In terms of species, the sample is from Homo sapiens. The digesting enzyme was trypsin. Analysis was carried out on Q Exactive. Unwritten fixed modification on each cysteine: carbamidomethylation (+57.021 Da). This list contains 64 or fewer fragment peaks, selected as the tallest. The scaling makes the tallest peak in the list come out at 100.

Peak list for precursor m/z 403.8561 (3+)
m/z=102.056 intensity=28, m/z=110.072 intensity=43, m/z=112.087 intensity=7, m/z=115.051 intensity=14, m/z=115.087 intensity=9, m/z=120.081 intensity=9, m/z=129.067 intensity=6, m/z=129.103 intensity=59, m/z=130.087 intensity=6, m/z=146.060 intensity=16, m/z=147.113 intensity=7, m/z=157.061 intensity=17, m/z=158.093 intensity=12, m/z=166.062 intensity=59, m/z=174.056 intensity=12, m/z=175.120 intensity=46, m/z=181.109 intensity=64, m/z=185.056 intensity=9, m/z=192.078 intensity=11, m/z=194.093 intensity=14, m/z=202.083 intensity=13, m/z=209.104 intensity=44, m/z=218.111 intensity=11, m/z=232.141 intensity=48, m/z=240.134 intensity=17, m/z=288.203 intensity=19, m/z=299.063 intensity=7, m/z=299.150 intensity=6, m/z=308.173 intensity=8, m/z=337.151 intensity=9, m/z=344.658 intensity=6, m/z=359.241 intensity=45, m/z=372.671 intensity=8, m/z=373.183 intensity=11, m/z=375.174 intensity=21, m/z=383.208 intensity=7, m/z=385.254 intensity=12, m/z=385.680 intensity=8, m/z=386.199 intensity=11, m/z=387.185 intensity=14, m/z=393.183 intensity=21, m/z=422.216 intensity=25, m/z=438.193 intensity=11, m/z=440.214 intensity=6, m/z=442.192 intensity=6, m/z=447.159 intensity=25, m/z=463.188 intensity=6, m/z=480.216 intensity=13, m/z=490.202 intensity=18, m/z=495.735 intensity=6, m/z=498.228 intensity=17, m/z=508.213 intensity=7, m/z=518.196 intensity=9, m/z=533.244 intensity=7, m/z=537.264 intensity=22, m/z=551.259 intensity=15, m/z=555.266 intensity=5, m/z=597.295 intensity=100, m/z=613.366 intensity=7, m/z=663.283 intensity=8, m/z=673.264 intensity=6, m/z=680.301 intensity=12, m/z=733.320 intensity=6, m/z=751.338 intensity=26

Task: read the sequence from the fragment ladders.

Precursor m/z 403.8561 at 3+ works out to 1208.546 Da neutral mass.

y ladder from the C-terminus, baseline water + proton = 19.018:
y1 175.120: +156.102 = R
y2 232.141: +57.021 = G
y3 422.216: +190.075 = W(+3.99)
y4 551.259: +129.043 = E
y5 680.301: +129.042 = E
y6 751.338: +71.037 = A
From the final y ion to the whole peptide (MH+): 458.22 = an open gap

That gives [458.22 Da]AEEW[+3.9949]GR; these steps do not settle the rest.

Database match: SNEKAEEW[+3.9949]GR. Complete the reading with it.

458.22: SNEK, 458.213 by calculation
Total: 1208.542 Da calculated, 1208.546 Da from the precursor.

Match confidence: 90%
Fragment matches: [(102.06, "imm(E)"), (112.09, "imm(R-NH3)"), (158.09, "y1-NH3"), (175.12, "y1"), (185.06, "b2-NH3"), (202.08, "b2"), (232.14, "y2"), (422.22, "y3"), (442.19, "b4-NH3"), (495.74, "y8-H2O++"), (533.24, "y4-H2O"), (551.26, "y4"), (680.30, "y5"), (751.34, "y6")]